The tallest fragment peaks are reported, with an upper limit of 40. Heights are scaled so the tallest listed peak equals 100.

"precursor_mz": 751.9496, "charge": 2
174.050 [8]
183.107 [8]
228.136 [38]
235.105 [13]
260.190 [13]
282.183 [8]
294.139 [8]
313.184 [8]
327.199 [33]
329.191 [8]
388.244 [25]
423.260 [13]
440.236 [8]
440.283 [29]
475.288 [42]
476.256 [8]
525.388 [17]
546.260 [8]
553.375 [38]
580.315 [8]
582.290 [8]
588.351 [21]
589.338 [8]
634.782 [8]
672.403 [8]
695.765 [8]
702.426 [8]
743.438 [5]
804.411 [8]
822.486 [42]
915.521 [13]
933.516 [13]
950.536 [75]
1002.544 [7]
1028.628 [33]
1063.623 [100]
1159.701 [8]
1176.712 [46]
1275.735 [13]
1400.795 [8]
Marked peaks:
475.288,y4
822.486,y7
950.536,y8
1063.623,y9
1176.712,y10
228.136,b2
327.199,b3
440.283,b4
553.375,b5
915.521,b8
1028.628,b9
933.516,y8-NH3
1159.701,y10-NH3
423.260,b4-NH3
743.438,p-NH3++
476.256,int LQAY
Interpretation: INVLLQAYISQLK (99%)
Modifications: none | Theoretical neutral mass: 1501.8868 Da | Precursor mass error: -1.4 ppm | Matched intensity: 68% | Bonds covered: 7 of 12 | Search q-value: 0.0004 | Neutral mass: 1501.885 Da | Order taken from the database: I1-N2, A7-Y8, S10-K13

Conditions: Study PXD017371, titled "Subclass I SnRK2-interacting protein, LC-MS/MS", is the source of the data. This sample is of Arabidopsis thaliana origin. The peptides result from digestion with trypsin. MS instrument: TripleTOF 5600.